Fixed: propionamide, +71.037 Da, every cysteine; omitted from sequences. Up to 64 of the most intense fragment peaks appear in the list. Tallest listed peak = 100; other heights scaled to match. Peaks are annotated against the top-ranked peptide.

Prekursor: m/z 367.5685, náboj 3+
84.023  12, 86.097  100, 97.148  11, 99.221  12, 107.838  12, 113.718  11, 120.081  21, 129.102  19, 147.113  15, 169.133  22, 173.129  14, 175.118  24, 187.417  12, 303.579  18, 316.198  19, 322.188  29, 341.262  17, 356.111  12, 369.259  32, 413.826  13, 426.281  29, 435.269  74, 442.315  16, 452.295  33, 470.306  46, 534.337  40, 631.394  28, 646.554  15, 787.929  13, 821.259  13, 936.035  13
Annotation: y1 +R = 175.118 | y2 +F = 322.188 | y3 +I = 435.269 | y4 +V = 534.337 | y5 +P = 631.394 | y5++ = 316.198 | b3 +RVL = 369.259 | b4 +T = 470.306 | b4-H2O = 452.295 | a3 = 341.262 | a4 = 442.315 | imm L/I = 86.097 | imm F = 120.081
Possible sequences:
#1 RVLTPVIFR (confidence 99%)
Modifications: none
Calculated monoisotopic mass: 1099.6866 Da
Matched intensity: 64%
Bond coverage: 6 of 8
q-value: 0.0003
Precursor neutral mass: 1099.684 Da

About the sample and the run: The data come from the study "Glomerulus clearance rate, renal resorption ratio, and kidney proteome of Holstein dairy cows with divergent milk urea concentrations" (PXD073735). Taxonomy: Bos taurus. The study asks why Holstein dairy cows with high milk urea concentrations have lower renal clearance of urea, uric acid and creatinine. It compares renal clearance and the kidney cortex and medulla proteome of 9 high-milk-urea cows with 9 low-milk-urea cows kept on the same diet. Experimental condition: strain: German Holstein; material: kidney cortex and medulla; medium: total mixed ration, 15% crude protein. Proteins were digested with trypsin. MS/MS acquired on Q Exactive HF.